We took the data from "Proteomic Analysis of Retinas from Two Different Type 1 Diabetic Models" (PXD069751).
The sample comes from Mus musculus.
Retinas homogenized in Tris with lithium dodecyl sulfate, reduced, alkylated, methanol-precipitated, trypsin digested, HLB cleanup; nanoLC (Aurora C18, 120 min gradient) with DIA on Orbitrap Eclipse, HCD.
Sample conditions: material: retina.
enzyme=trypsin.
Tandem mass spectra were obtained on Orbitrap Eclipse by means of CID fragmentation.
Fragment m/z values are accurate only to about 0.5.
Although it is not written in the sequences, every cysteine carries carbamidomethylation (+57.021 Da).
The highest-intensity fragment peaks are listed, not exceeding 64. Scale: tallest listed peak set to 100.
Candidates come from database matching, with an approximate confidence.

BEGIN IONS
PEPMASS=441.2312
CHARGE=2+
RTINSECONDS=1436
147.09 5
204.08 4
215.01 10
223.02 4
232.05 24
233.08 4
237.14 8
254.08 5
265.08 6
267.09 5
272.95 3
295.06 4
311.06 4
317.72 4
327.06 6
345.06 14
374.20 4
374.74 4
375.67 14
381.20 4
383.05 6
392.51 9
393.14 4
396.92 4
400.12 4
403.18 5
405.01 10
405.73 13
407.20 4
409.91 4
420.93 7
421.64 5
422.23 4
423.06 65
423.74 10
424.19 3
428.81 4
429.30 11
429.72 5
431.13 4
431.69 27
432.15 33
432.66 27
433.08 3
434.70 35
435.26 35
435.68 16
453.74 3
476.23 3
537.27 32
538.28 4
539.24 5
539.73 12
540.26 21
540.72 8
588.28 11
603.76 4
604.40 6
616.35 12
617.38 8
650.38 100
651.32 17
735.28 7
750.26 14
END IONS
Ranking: {"ACLYAGVK": "75%"}
Measured neutral mass: 880.448 Da
Annotated peaks: 147.09 y1, 204.08 a2, 232.05 b2, 327.06 b3-H2O, 345.06 b3, 374.20 y4, 405.73 y7++, 432.15 parent-H2O++, 537.27 y5, 538.28 y5 isotope, 650.38 y6, 651.32 y6 isotope, 735.28 b7